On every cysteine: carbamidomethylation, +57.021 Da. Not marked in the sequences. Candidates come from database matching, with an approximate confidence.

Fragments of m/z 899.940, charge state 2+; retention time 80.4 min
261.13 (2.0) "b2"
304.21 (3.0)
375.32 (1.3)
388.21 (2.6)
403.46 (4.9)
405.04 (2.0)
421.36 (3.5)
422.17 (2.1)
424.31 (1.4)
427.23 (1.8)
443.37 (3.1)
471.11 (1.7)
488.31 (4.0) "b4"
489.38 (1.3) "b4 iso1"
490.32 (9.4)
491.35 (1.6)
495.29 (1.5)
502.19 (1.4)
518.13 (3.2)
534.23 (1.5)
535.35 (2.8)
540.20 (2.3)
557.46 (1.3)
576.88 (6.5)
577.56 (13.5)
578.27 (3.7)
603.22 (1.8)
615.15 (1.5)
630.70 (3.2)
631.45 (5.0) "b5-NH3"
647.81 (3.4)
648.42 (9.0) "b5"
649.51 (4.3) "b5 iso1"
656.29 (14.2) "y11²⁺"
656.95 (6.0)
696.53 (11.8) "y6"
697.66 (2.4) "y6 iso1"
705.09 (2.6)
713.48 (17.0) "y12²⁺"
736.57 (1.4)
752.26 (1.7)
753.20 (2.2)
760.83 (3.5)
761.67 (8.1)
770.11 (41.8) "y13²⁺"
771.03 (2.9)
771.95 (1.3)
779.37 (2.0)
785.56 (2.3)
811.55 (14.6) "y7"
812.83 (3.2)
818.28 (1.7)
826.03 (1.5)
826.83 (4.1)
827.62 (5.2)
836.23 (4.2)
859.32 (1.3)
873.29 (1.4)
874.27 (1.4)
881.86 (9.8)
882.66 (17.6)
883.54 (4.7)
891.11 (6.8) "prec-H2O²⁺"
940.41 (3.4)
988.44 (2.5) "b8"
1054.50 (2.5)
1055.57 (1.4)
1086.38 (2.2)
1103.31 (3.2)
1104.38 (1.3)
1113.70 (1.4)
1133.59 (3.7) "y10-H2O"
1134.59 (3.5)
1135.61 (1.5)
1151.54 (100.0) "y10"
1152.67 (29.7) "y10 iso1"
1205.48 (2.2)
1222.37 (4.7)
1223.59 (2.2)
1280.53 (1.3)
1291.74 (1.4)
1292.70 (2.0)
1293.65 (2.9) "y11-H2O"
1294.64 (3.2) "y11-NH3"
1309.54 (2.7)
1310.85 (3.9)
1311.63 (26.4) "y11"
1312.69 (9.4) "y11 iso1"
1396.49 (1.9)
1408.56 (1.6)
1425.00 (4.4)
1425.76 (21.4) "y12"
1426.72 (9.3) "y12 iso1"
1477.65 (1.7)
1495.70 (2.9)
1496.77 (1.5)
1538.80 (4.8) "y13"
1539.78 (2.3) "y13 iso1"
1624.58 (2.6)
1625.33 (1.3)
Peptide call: FIINCPNEDLSSVER(+6.02) (confidence 99%)
Chemical formula: C70[13C]6H121N21O27S | Cleavages seen: 6 of 14 | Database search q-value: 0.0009 | Protein match: m7GpppN-mRNA hydrolase (DCP2, P53550) | Location: 26-40 | Residues whose order the peaks leave open: F1-I2, P6-E8, L10-R15

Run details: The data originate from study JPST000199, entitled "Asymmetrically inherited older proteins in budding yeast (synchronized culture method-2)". Origin (species): Saccharomyces cerevisiae. The sample: run type: fraction series; material: daughter cells; time: one synchronized cell cycle from virgin G1 cells; fraction: 3. Proteolytic enzyme: trypsin. Source instrument: LTQ Orbitrap. MS2 resolution: low (0.5 m/z tolerance).